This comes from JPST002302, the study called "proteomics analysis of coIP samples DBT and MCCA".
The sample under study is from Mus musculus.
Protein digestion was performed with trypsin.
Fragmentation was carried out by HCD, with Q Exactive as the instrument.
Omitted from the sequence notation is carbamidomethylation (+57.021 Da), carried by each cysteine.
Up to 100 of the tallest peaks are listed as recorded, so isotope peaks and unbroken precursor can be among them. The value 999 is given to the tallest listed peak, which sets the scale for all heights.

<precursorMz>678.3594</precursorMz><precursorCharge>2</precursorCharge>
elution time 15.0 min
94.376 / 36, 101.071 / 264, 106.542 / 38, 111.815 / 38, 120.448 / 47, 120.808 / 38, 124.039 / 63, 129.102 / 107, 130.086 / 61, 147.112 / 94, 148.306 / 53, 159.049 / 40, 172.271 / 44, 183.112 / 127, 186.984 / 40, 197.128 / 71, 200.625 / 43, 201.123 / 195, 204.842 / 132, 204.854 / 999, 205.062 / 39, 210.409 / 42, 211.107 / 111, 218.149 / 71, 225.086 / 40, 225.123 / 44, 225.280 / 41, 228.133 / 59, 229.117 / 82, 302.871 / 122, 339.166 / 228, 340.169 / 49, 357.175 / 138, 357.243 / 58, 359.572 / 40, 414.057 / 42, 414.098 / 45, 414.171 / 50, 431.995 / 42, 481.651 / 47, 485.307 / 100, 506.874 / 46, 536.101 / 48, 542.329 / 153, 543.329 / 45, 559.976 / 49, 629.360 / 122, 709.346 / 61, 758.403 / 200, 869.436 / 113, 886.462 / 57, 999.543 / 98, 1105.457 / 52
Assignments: 101.071 -> immonium Q, 129.102 -> y1-18, 130.086 -> y1-17, 147.112 -> y1, 201.123 -> a2, 211.107 -> b2-18, 229.117 -> b2, 339.166 -> b3-18, 340.169 -> b3-18 M+1, 357.175 -> b3, 485.307 -> y4, 542.329 -> y5, 543.329 -> y5 M+1, 629.360 -> y6, 709.346 -> b6-18, 869.436 -> y8-17, 886.462 -> y8, 999.543 -> y9
Leading candidate: EVQLEQSGPQLK, probable, 90%; or EVQLQESGPQLK, unlikely, 10%
These differ by one swap of neighbours.
Elemental formula: C58H98N16O21
Mass error: -3.7 ppm
Cleavages seen: 7 of 11
Protein match: Immunoglobulin heavy chain variable region (IGHV, Q683Y7)
Protein positions: 1-12
Taxon: Mus musculus
Order not shown by the fragments: E1-V2, E5-Q6, P9-L11